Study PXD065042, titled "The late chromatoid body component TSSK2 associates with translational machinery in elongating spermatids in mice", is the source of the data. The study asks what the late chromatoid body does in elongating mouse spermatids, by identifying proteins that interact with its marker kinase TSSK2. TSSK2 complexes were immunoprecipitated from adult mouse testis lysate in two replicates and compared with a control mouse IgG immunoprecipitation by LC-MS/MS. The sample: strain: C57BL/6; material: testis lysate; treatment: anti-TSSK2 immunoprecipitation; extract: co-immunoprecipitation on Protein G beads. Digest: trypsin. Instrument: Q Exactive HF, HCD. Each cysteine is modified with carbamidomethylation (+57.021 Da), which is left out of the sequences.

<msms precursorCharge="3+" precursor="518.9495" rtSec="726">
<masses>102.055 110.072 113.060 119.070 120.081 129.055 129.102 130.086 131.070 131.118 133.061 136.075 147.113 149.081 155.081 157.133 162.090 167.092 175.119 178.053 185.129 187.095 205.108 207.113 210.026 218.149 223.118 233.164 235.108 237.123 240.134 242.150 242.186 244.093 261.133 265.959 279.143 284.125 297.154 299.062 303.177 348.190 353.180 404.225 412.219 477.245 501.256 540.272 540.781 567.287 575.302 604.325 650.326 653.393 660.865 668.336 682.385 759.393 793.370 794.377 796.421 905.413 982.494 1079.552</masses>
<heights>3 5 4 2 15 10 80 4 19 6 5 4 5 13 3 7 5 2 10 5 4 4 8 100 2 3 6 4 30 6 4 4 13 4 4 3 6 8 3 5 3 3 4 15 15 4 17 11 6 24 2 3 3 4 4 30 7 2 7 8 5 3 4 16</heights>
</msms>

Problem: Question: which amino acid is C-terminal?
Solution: That is arginine (R).

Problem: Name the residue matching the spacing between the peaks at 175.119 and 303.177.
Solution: The gap equals 128.058 and corresponds to glutamine (Q), which has a residue mass of 128.059.

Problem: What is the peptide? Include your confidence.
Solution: SFLKPGEKTYTQR
How sure: very strong

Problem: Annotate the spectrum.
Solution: {"102.055": "immonium E", "120.081": "immonium F", "136.075": "immonium Y", "155.081": "internal PG", "175.119": "y1", "207.113": "a2", "235.108": "b2", "242.186": "internal LK", "284.125": "internal PGE", "303.177": "y2", "348.190": "b3", "404.225": "y3", "412.219": "internal KPGE", "540.272": "y9^2+", "567.287": "y4", "604.325": "y10^2+", "650.326": "y5-18", "660.865": "y11^2+", "668.336": "y5", "982.494": "y8", "1079.552": "y9"}

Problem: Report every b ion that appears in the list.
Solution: b2 and b3.

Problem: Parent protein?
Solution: Paraspeckle component 1 (Pspc1, Q8R326), residues 68 to 80.